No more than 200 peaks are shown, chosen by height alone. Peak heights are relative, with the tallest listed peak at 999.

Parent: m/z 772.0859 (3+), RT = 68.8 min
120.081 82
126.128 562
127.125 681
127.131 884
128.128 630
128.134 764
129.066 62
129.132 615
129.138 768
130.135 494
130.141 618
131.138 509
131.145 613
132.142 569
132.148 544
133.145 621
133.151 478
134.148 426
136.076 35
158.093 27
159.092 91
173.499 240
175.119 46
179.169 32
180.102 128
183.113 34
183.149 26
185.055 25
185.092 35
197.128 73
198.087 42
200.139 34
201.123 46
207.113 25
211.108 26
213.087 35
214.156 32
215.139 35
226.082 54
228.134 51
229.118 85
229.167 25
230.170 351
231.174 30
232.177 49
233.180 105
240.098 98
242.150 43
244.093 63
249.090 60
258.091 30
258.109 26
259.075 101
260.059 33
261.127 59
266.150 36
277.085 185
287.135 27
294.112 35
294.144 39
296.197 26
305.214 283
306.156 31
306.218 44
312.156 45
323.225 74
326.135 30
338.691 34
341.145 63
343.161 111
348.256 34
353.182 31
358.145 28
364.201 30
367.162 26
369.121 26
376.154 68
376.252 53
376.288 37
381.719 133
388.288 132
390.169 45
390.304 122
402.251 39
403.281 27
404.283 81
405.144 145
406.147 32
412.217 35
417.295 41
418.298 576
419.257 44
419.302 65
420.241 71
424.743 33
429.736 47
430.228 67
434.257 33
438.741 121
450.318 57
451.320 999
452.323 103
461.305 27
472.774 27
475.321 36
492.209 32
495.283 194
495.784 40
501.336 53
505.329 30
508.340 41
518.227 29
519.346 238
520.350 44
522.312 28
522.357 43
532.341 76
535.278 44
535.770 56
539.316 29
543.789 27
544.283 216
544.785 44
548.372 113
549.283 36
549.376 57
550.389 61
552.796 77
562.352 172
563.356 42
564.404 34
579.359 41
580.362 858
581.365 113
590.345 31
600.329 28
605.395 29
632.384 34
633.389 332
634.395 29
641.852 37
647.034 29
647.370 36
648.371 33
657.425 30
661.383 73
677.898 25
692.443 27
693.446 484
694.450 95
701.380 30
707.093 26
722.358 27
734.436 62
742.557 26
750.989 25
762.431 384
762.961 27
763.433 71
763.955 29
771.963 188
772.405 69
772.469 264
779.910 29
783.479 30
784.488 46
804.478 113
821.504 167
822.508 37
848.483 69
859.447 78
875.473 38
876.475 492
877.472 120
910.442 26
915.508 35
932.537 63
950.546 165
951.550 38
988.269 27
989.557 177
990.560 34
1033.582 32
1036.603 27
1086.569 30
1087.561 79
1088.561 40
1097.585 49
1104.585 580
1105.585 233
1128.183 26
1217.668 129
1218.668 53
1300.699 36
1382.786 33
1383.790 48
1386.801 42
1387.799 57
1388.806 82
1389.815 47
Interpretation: [TMTpro]-LTNENLDLM[Oxidation]EQLEK[TMTpro], probability 99%
Mods: a TMTpro tag on the N-terminus, oxidation on M9 and a TMTpro tag on K14
Formula: C87[13C]14H170N20[15N]4O34S
Precursor mass error: -1.1 ppm
Share of listed intensity explained: 75%
Bond coverage: 13 of 13
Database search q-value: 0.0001
Residues the ladder does not order: none
Fragment annotation: 126.128 reporter ion, 127.125 reporter ion, 127.131 reporter ion, 128.128 reporter ion, 128.134 reporter ion, 129.132 reporter ion, 129.138 reporter ion, 130.135 reporter ion, 130.141 reporter ion, 131.138 reporter ion, 131.145 reporter ion, 132.142 reporter ion, 132.148 reporter ion, 133.145 reporter ion, 133.151 reporter ion, 134.148 reporter ion, 200.139 int(NL-CO), 201.123 int(LD-CO), 214.156 int(QL-CO), 226.082 int(NE-H2O), 228.134 int(NL), 229.118 int(LD), 240.098 int(EQ-H2O), 242.150 int(QL), 244.093 int(NE), 249.090 int(M[Oxidation]E-CO), 258.109 int(EQ), 259.075 int(M[Oxidation]E-H2O), 261.127 int(LM[Oxidation]), 277.085 int(M[Oxidation]E), 305.214 intact tag, 306.218 intact tag 13C, 343.161 int(NLD), 376.154 int(DLM[Oxidation]), 390.169 int(LM[Oxidation]E), 390.304 a1, 402.251 y4-H2O²⁺, 405.144 int(M[Oxidation]EQ), 406.147 int(M[Oxidation]EQ) 13C, 418.298 b1, 419.302 b1 13C, 451.320 y1, 452.323 y1 13C, 501.336 b2-H2O, 518.227 int(LM[Oxidation]EQ), 519.346 b2, 520.350 b2 13C, 562.352 y2-H2O, 563.356 y2-H2O 13C, 580.362 y2, 581.365 y2 13C, 605.395 a3, 633.389 b3, 634.395 b3 13C, 693.446 y3, 694.450 y3 13C, 734.436 a4, 762.431 b4, 763.433 b4 13C, 804.478 y4-NH3, 821.504 y4, 822.508 y4 13C, 848.483 a5, 859.447 b5-NH3, 876.475 b5, 877.472 b5 13C, 932.537 y5-H2O, 950.546 y5, 951.550 y5 13C, 989.557 b6, 990.560 b6 13C, 1033.582 y6-CH4SO, 1086.569 b7-H2O, 1087.561 b7-NH3, 1088.561 b7-NH3 13C, 1097.585 y6, 1104.585 b7, 1105.585 b7 13C, 1217.668 b8, 1218.668 b8 13C, 1300.699 b9-CH4SO

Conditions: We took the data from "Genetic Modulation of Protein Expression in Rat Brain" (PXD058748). The sample was prepared from Rattus norvegicus. Proteins were digested with trypsin. The fragmentation method was HCD, and the measurements were made on Orbitrap Fusion.